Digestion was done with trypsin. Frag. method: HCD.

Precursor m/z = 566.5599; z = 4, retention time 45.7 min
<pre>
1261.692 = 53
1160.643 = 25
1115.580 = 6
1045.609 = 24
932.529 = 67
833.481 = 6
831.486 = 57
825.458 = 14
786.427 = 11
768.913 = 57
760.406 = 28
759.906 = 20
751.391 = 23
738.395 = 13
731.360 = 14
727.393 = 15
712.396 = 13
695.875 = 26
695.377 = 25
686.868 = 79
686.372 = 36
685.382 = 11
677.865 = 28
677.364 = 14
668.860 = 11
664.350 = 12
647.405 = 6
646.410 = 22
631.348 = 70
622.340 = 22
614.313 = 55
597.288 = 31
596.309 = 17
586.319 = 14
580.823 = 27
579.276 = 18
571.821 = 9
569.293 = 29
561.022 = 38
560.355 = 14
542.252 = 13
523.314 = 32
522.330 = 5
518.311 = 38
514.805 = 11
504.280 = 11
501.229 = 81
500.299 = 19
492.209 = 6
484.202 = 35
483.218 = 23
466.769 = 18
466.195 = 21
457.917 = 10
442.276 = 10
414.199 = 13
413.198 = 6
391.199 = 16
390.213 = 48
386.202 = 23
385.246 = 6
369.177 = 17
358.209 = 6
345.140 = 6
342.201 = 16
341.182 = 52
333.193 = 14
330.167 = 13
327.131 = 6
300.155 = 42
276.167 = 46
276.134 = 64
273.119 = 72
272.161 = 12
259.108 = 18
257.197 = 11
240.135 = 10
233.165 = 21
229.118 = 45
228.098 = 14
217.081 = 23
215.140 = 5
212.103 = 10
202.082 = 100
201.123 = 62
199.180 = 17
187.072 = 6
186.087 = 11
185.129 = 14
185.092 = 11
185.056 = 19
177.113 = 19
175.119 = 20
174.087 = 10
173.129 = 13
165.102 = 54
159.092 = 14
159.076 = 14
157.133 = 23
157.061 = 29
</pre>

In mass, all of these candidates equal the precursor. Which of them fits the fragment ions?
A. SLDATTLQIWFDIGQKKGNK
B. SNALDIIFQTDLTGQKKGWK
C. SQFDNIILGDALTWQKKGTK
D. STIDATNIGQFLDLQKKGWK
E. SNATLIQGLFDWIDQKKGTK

B. The matched b and y ions number 1 for A, 22 for B, 0 for C, 4 for D and 2 for E.

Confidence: 0.99
Peak annotations: 157.13 AL-CO internal, 159.08 TG internal, 159.09 Imm-W, 174.09 a(2), 185.06 b(2)-NH3, 185.13 AL internal, 186.09 NA internal, 201.12 LD-CO internal, 202.08 b(2), 215.14 LT internal, 217.08 TD internal, 229.12 LD internal, 257.20 KK internal, 272.16 LTG internal, 273.12 b(3), 276.13 FQ internal, 300.16 ALD internal, 327.13 QTD-H2O internal, 330.17 TDL internal, 333.19 y(2), 342.20 LDI internal, 345.14 QTD internal, 358.21 a(4), 369.18 b(4)-NH3, 386.20 b(4), 390.21 y(3), 414.20 NALD internal, 442.28 GQKK internal, 466.77 y(8)²⁺, 483.22 b(5)-H2O, 484.20 b(5)-NH3, 492.21 FQTD internal, 500.30 y(4)-H2O, 501.23 b(5), 514.81 y(9)-NH3²⁺, 518.31 y(4), 523.31 y(9)²⁺, 571.82 y(10)-H2O²⁺, 580.82 y(10)²⁺, 586.32 a(6), 596.31 b(6)-H2O, 597.29 b(6)-NH3, 614.31 b(6), 622.34 y(11)-H2O²⁺, 631.35 y(11)²⁺, 646.41 y(5), 686.37 y(12)-H2O²⁺, 686.87 y(12)-NH3²⁺, 695.38 y(12)²⁺, 695.88 y(12)²⁺ isotope, 727.39 b(7), 759.91 y(13)-H2O²⁺, 760.41 y(13)-NH3²⁺, 768.91 y(13)²⁺, 825.46 y(14)²⁺, 831.49 y(7), 932.53 y(8), 1045.61 y(9), 1160.64 y(10), 1261.69 y(11)